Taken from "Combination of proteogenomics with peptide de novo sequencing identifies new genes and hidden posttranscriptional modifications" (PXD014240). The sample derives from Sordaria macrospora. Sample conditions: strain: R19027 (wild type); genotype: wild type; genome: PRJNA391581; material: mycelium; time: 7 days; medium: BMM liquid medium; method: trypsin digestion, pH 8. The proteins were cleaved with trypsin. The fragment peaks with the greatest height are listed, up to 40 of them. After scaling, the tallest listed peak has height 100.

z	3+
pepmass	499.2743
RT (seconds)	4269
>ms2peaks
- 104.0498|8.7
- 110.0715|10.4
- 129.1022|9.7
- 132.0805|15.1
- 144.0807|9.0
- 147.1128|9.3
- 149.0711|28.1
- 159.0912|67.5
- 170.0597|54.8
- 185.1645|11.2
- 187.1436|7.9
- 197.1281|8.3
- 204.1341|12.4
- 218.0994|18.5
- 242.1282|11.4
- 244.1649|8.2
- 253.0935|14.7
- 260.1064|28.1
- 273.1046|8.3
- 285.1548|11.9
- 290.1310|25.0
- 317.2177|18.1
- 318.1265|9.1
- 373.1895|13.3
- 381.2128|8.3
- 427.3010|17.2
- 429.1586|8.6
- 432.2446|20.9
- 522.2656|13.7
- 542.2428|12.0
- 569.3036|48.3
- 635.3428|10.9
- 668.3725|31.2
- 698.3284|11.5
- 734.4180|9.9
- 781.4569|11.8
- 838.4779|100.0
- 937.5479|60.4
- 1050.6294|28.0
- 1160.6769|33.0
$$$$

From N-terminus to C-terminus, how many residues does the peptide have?
13 residues in total.

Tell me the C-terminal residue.
Lysine, written K.

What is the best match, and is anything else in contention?
WMQLVGLVHDLGK, 99%

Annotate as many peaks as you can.
- 147.1128: y1 +K
- 204.1341: y2 +G
- 317.2177: y3 +L
- 432.2446: y4 +D
- 569.3036: y5 +H
- 285.1548: y5++
- 668.3725: y6 +V
- 781.4569: y7 +L
- 838.4779: y8 +G
- 937.5479: y9 +V
- 1050.6294: y10 +L
- 318.1265: b2 +WM
- 129.1022: y1-H2O
- 1160.6769: y11-H2O
- 429.1586: b3-NH3
- 542.2428: b4-NH3
- 698.3284: b6-NH3
- 290.1310: a2
- 253.0935: int. HD
- 260.1064: int. MQ
- 373.1895: int. MQL
- 110.0715: imm. H
- 159.0912: imm. W

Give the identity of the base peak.
The signal at m/z 838.4779 corresponds to y8, namely the last 8 residues (GLVHDLGK), charge 1+.

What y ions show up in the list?
y1, y2, y3, y4, y5, y6, y7, y8, y9 and y10.

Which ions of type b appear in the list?
b2.

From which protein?
Inositol oxygenase (SMACR_07955, A0A8S8ZPM4), residues 179 to 191.